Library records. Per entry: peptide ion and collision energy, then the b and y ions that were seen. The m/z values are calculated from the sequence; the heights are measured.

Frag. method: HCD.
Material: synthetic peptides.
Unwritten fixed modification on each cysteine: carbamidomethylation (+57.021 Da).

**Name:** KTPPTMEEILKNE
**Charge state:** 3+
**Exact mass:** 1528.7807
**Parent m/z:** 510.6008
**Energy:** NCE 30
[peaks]
• 148.060|100 = y1
• 230.150|20 = b2
• 252.145|2 = y4(2+)
• 262.103|23 = y2
• 308.687|9 = y5(2+)
• 327.203|7 = b3
• 390.198|69 = y3
• 393.197|6 = b7(2+)
• 424.255|6 = b4
• 457.718|8 = b8(2+)
• 503.282|87 = y4
• 514.260|8 = b9(2+)
• 525.303|50 = b5
• 616.366|35 = y5
• 634.850|17 = b11(2+)
• 650.826|10 = y11(2+)
• 656.344|41 = b6
• 691.871|14 = b12(2+)
• 745.409|36 = y6
• 785.386|26 = b7
• 874.452|23 = y7
• 914.429|41 = b8
• 1027.513|10 = b9
• 1140.597|5 = b10

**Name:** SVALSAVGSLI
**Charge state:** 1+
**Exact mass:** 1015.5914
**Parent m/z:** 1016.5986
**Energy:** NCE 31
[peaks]
• 187.108|18 = b2
• 245.186|8 = y2
• 258.145|100 = b3
• 371.229|55 = b4
• 389.239|5 = y4
• 458.261|24 = b5
• 488.308|20 = y5
• 529.298|71 = b6
• 559.345|9 = y6
• 628.366|37 = b7
• 685.388|12 = b8
• 772.420|11 = b9

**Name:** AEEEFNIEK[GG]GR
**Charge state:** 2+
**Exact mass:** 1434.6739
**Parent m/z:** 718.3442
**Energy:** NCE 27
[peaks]
• 175.119|9 = y1
• 201.087|56 = b2
• 232.140|37 = y2
• 330.130|34 = b3
• 459.172|28 = b4
• 474.278|26 = y3
• 603.321|100 = y4
• 606.241|7 = b5
• 618.304|20 = y9(2+)
• 682.826|9 = y10(2+)
• 716.405|39 = y5
• 830.448|90 = y6
• 833.368|13 = b7
• 977.516|79 = y7
• 1106.559|40 = y8
• 1204.548|8 = b9
• 1235.601|27 = y9

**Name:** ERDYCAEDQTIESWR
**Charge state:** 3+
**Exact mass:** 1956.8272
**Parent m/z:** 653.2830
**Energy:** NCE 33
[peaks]
• 175.119|18 = y1
• 286.151|4 = b2
• 345.682|2 = y5(2+)
• 361.198|9 = y2
• 362.640|6 = b5(2+)
• 398.158|5 = b6(2+)
• 401.178|10 = b3
• 448.230|43 = y3
• 462.679|3 = b7(2+)
• 520.193|2 = b8(2+)
• 564.241|17 = b4
• 577.273|100 = y4
• 582.270|2 = y9(2+)
• 634.746|7 = b10(2+)
• 690.357|71 = y5
• 724.272|36 = b5
• 791.405|59 = y6
• 795.309|46 = b6
• 919.463|17 = y7
• 924.352|41 = b7
• 1034.490|19 = y8
• 1039.379|34 = b8
• 1163.533|4 = y9
• 1167.437|10 = b9
• 1268.485|5 = b10

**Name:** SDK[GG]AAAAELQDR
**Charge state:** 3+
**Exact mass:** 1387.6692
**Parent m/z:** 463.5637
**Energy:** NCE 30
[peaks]
• 175.119|29 = y1
• 203.066|2 = b2
• 209.606|2 = y3(2+)
• 266.148|7 = y4(2+)
• 290.146|21 = y2
• 294.143|3 = b5(2+)
• 329.661|3 = b6(2+)
• 365.180|3 = b7(2+)
• 366.188|3 = y6(2+)
• 418.204|70 = y3
• 445.204|8 = b3
• 516.241|15 = b4
• 531.289|100 = y4
• 587.278|30 = b5
• 593.812|3 = y10(2+)
• 658.315|42 = b6
• 660.331|65 = y5
• 729.353|21 = b7
• 731.368|32 = y6
• 802.405|12 = y7
• 858.395|15 = b8
• 873.442|3 = y8

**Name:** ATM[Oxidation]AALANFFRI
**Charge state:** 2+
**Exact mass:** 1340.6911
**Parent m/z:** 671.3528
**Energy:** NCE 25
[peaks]
• 288.203|19 = y2
• 320.127|28 = b3
• 391.165|29 = b4
• 435.271|16 = y3
• 462.202|46 = b5
• 575.286|27 = b6
• 582.340|18 = y4
• 585.310|28 = y10(2+)
• 605.805|10 = b11(2+)
• 646.323|11 = b7
• 696.383|44 = y5
• 767.420|100 = y6
• 880.504|83 = y7
• 951.541|49 = y8
• 1022.578|42 = y9

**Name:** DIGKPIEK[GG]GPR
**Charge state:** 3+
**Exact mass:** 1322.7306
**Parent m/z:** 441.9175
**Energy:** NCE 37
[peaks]
• 175.119|7 = y1
• 229.118|6 = b2
• 272.172|10 = y2
• 329.193|35 = y3
• 407.233|2 = y6(2+)
• 414.235|1 = b4
• 455.759|55 = y7(2+)
• 511.287|3 = b5
• 519.806|4 = y8(2+)
• 548.317|2 = y9(2+)
• 571.331|34 = y4
• 700.374|61 = y5
• 813.458|35 = y6
• 910.510|100 = y7

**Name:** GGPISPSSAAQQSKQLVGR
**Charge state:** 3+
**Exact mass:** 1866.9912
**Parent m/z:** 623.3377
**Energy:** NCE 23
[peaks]
• 212.103|8 = b3
• 325.187|9 = b4
• 412.219|17 = b5
• 636.855|1 = y12(2+)
• 680.371|3 = y13(2+)
• 728.897|100 = y14(2+)
• 772.413|85 = y15(2+)
• 828.955|8 = y16(2+)
• 877.481|1 = y17(2+)

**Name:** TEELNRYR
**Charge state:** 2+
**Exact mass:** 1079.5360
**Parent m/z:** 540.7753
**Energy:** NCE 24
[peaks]
• 175.119|25 = y1
• 231.098|22 = b2
• 338.182|9 = y2
• 360.140|11 = b3
• 361.209|35 = y5(2+)
• 425.730|100 = y6(2+)
• 473.224|5 = b4
• 490.251|7 = y7(2+)
• 608.326|2 = y4
• 743.368|9 = b6
• 850.453|2 = y6
• 906.432|20 = b7

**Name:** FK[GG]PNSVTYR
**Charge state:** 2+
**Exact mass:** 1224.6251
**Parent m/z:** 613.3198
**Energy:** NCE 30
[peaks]
• 175.119|1 = y1
• 390.214|11 = b2
• 418.717|3 = y7(2+)
• 439.230|1 = y3
• 539.786|5 = y8(2+)
• 625.330|2 = y5
• 739.373|2 = y6
• 836.426|100 = y7